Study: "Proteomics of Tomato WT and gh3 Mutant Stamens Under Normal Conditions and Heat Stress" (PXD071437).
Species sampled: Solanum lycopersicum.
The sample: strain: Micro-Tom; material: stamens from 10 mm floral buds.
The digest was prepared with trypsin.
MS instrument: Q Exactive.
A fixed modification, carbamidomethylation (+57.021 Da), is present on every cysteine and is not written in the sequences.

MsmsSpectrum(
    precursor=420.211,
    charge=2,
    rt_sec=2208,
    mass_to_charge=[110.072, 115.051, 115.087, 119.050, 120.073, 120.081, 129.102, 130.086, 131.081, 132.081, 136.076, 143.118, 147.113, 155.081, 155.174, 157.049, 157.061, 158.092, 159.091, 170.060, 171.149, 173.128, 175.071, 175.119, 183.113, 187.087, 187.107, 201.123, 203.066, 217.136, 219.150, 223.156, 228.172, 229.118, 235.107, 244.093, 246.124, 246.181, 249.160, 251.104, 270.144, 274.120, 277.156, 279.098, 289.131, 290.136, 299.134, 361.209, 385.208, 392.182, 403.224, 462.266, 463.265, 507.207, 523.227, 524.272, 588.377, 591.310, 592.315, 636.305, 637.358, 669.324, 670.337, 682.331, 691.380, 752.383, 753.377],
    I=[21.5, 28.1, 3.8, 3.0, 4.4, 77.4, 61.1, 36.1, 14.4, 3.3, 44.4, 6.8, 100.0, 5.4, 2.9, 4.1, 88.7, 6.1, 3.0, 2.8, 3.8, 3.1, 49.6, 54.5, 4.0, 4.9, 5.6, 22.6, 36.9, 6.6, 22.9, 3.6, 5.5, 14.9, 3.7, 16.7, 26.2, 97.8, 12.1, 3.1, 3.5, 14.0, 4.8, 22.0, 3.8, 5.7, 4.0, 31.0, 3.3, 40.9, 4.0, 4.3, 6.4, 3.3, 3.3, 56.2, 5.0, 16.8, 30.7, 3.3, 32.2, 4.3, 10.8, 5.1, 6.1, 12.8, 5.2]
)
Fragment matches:
147.113: y1
246.181: y2
361.209: y3
524.272: y4
637.358: y5
752.383: y6
203.066: b2
129.102: y1-H2O
130.086: y1-NH3
228.172: y2-H2O
175.071: a2
392.182: internal DIY
507.207: internal DIYD
136.076: imm. Y
Match: SDIYDVK
Confidence: high, 99%
PTMs: none
Formula: C37H58N8O14
Calculated monoisotopic mass: 838.4072 Da
Share of listed intensity explained: 48%
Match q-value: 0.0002
Source protein: Uncharacterized protein (A0A3Q7HCE6)
Protein positions: 336-342
Taxon: Solanum lycopersicum
Precursor neutral mass: 838.407 Da